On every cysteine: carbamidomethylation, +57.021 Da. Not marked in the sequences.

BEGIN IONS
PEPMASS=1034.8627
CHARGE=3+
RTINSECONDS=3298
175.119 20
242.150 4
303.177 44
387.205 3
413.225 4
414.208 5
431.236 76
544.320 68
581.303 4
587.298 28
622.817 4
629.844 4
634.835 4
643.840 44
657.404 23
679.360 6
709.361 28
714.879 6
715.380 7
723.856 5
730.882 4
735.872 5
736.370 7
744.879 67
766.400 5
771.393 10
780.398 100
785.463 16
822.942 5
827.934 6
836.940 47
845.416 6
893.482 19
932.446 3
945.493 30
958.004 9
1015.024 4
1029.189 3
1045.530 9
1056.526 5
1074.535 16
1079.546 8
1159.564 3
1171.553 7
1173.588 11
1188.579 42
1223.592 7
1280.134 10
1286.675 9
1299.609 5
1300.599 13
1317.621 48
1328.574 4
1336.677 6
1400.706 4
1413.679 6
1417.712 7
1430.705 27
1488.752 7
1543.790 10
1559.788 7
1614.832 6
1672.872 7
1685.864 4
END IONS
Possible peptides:
- KLSHDTYSLQLMAALLENECQILQQR: secure
Modified residues: only the fixed ones; Monoisotopic mass: 3101.5638 Da; Cleavages seen: 20 of 25; Measured neutral mass: 3101.566 Da; Order not fixed by the main ion series: K1-D5, T6-Y7
Peak assignments: 175.119: y1, 242.150: internal LQ, 303.177: y2, 387.205: internal LMAA, 413.225: y3-H2O, 414.208: y3-NH3, 431.236: y3, 544.320: y4, 581.303: b5, 587.298: b10++, 634.835: b11-H2O++, 643.840: b11++, 657.404: y5, 709.361: b12++, 735.872: b13-H2O++, 736.370: b13-NH3++, 744.879: b13++, 771.393: b14-H2O++, 780.398: b14++, 785.463: y6, 827.934: b15-H2O++, 836.940: b15++, 845.416: b7, 893.482: b16++, 932.446: b8, 945.493: y7, 958.004: b17++, 1015.024: b18++, 1029.189: precursor-NH3+++, 1045.530: b9, 1056.526: y8-H2O, 1074.535: y8, 1079.546: b19++, 1159.564: b20++, 1171.553: y9-NH3, 1173.588: b10, 1188.579: y9, 1223.592: b21++, 1280.134: b22++, 1286.675: b11, 1299.609: y10-H2O, 1300.599: y10-NH3, 1317.621: y10, 1336.677: b23++, 1400.706: b24++, 1413.679: y11-NH3, 1417.712: b12, 1430.705: y11, 1488.752: b13, 1543.790: y12, 1559.788: b14, 1614.832: y13, 1672.872: b15, 1685.864: y14

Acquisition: The sample: run type: standard. Spectra were acquired by HCD fragmentation. No biological sample was used; the peptides were synthesised.